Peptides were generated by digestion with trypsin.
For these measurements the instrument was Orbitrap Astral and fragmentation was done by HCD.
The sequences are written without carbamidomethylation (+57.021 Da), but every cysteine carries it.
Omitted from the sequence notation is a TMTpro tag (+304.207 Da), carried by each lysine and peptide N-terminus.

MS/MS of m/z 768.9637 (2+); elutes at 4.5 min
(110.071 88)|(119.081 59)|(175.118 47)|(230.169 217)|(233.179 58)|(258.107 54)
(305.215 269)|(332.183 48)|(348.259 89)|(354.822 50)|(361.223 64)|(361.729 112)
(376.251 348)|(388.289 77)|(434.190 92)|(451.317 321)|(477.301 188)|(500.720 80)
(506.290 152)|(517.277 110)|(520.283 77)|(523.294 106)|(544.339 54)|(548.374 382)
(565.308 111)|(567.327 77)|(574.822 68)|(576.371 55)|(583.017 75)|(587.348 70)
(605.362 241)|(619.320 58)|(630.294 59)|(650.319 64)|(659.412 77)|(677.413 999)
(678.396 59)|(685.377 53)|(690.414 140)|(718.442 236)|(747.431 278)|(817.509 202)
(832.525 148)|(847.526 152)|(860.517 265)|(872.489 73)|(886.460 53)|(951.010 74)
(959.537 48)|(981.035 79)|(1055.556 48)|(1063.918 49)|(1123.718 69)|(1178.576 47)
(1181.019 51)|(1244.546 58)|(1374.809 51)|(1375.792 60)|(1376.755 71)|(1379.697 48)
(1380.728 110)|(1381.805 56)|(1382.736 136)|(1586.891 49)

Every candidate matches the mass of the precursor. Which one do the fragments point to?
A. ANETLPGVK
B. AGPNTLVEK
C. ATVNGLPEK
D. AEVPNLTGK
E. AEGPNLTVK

Candidate C: ATVNGLPEK. Count of matched b and y ions: 2 for A, 2 for B, 9 for C, 2 for D and 2 for E.

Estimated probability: 99%
Fragment assignments: 305.215 (intact tag), 348.259 (a1), 376.251 (b1), 451.317 (y1), 477.301 (b2), 548.374 (a3), 576.371 (b3), 659.412 (y3-H2O), 677.413 (y3), 690.414 (b4), 747.431 (b5), 832.525 (a6), 847.526 (y5), 860.517 (b6)
Probably co-isolated: GGSVLVTCSTSCDQPK (3+, m/z 768.73): 506.290 (b3), 605.362 (b4), 718.442 (b5), 817.509 (b6)